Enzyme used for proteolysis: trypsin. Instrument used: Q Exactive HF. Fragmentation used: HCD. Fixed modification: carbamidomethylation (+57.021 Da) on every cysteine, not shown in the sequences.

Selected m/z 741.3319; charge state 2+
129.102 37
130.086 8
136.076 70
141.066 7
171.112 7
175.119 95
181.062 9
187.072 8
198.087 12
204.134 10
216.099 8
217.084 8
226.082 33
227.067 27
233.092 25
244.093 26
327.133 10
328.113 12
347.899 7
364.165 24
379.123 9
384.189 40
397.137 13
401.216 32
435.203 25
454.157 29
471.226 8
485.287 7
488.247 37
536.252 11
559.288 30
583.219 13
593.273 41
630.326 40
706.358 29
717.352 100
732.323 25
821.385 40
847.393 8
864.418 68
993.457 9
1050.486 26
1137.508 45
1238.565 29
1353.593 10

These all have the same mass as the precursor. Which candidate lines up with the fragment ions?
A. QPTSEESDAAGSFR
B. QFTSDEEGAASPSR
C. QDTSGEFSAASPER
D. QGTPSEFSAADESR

C = QDTSGEFSAASPER.

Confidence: 99%
Annotation: 717.35 (y7), 175.12 (y1), 864.42 (y8), 1137.51 (y11), 630.33 (y6), 384.19 (y3-NH3), 488.25 (y4), 226.08 (b2-H2O), 401.22 (y3), 559.29 (y5), 1238.57 (y12), 227.07 (b2-NH3), 244.09 (b2), 1050.49 (y10), 732.32 (precursor-H2O 2+), 328.11 (b3-NH3), 1353.59 (y13), 327.13 (b3-H2O), 993.46 (y9), 216.10 (a2), 847.39 (y8-NH3), 471.23 (y4-NH3), 187.07 (GE internal), 217.08 (DT internal)